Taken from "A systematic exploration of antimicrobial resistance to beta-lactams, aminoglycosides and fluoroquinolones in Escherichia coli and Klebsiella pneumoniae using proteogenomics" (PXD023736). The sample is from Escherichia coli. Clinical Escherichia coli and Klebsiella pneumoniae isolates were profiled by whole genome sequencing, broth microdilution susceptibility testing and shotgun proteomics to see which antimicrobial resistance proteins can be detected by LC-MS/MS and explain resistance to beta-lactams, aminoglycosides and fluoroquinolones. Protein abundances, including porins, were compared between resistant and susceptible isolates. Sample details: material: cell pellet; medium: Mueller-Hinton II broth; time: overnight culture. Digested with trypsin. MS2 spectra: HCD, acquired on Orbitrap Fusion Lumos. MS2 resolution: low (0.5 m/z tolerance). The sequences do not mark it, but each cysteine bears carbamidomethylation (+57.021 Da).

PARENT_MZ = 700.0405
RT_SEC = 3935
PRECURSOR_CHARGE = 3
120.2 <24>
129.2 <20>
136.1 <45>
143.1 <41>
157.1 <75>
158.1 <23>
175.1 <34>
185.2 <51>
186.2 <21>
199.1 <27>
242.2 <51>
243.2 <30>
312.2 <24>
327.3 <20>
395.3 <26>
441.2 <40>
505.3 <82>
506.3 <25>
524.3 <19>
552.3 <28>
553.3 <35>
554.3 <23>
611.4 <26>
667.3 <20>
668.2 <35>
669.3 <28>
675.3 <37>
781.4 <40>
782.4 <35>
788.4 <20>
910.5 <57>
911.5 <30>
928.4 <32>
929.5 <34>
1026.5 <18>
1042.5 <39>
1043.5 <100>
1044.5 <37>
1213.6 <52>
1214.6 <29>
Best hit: IPALIESGELESAIGLPM(ox)NK
ID confidence: good
Modified residues: oxidation on M18; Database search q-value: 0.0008; From protein: Flavodoxin/ferredoxin--NADP reductase (fpr, Q8X7A2); Protein positions: 185-204; Taxon: Escherichia coli; Observed mass: 2097.100 Da
Identified fragments: {"y(1)-18": 129.2, "b(4)": 395.3, "y(4)": 505.3, "y(4) iso1": 506.3, "b(12)-18^2": 611.4, "y(6)": 675.3, "b(8)": 781.4, "y(7)": 788.4, "b(9)": 910.5, "b(9) iso1": 911.5}